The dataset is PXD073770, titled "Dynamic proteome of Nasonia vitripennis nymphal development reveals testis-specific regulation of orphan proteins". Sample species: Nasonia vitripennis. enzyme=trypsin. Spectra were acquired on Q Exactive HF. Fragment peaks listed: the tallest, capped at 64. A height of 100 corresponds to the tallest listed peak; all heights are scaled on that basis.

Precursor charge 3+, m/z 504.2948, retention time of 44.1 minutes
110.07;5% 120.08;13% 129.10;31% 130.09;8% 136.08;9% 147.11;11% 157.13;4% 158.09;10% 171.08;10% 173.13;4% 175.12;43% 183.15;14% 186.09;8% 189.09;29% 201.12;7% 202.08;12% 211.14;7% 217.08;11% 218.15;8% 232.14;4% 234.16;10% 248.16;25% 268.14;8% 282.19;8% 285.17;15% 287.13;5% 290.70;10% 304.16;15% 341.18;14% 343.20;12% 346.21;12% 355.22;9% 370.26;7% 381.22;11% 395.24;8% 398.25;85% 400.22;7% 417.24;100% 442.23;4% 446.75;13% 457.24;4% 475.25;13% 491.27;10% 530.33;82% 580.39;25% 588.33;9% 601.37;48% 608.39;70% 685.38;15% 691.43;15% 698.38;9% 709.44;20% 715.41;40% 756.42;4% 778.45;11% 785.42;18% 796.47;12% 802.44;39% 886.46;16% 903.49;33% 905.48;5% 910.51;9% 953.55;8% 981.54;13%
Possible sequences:
  QRIPITSNAIIER (98%)
Formula: C65H115N21O20 | Monoisotopic mass: 1509.8627 Da | Share of listed intensity explained: 79% | Backbone bonds with an ion: 11 of 12 | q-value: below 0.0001 | From protein: Large ribosomal subunit protein uL30 (100122272, A0A7M7QV56) | Organism: Nasonia vitripennis | Stretches of unproven order: Q1-R2
Fragment assignments: 417.24 y3 | 398.25 b3 | 530.33 y4 | 608.39 b5 | 601.37 y5 | 175.12 y1 | 715.41 y6 | 802.44 y7 | 903.49 y8 | 189.09 TS internal | 580.39 a5 | 248.16 b4^2 | 709.44 b6 | 785.42 y7-NH3 | 886.46 y8-NH3 | 304.16 y2 | 691.43 b6-H2O | 285.17 b2 | 183.15 IP-CO internal | 446.75 b8-H2O^2 | 981.54 b9 | 202.08 SN internal | 796.47 b7 | 778.45 b7-H2O | 381.22 b3-NH3 | 158.09 y1-NH3 | 171.08 TS-H2O internal | 491.27 b9^2 | 698.38 y6-NH3 | 355.22 b6^2 | 910.51 b8 | 268.14 b2-NH3 | 953.55 a9 | 186.09 NA internal | 400.22 y3-NH3 | 370.26 a3 | 211.14 IP internal | 287.13 y2-NH3